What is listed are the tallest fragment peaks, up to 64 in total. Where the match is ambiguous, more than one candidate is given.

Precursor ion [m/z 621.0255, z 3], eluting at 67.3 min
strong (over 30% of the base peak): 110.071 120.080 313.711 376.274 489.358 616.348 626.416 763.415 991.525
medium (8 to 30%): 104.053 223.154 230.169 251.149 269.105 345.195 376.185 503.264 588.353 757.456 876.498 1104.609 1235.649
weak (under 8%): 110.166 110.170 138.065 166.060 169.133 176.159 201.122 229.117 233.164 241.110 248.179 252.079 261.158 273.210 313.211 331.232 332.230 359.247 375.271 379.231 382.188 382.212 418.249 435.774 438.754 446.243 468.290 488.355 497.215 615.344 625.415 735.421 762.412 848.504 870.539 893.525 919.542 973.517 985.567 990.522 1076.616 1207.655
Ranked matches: {"(tmt)-DTGIFLDLMHLK(tmt)": "confident, 99%"}
Mods: a TMT 6/10/11-plex tag on the N-terminus and a TMT 6/10/11-plex tag on K12 | Theoretical neutral mass: 1860.0585 Da | Bond coverage: 11 of 11 | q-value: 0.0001 | From protein: X-ray repair cross-complementing protein 6 (XRCC6, P12956) | Location: 195-206 | Species: Homo sapiens | Neutral mass: 1860.055 Da
Fragment ions: imm M 104.053; imm H 110.071; imm F 120.080; int(LD-CO) 201.122; int(HL-CO) 223.154; int(LD) 229.117; cleaved tag 230.169; int(IF-CO) 233.164; int(MH-CO) 241.110; int(HL) 251.149; int(IF) 261.158; int(MH) 269.105; y3^2+ 313.711; b1 345.195; y1-NH3 359.247; int(FLD) 376.185; y1 376.274; y4^2+ 379.231; int(LMH) 382.188; a2 418.249; y5^2+ 435.774; b2 446.243; y2 489.358; int(DLMH) 497.215; b3 503.264; a4 588.353; precursor-NH3^3+ 615.344; b4 616.348; y3 626.416; a5 735.421; y4 757.456; b5 763.415; a6 848.504; y5 870.539; b6 876.498; b7-H2O 973.517; y6 985.567; b7 991.525; a8 1076.616; b8 1104.609; a9 1207.655; b9 1235.649

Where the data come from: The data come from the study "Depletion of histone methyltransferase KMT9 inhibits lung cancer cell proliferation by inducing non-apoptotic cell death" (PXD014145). The sample originates from Homo sapiens. Conditions of this sample: strain: A549; material: cells; time: 3 days after transfection; medium: DMEM with 10% fetal calf serum; mixed conditions: siControl and siKMT9alpha knock-down, 4 replicates each. Proteolysis was carried out with trypsin. Instrument and fragmentation method: Q Exactive, HCD.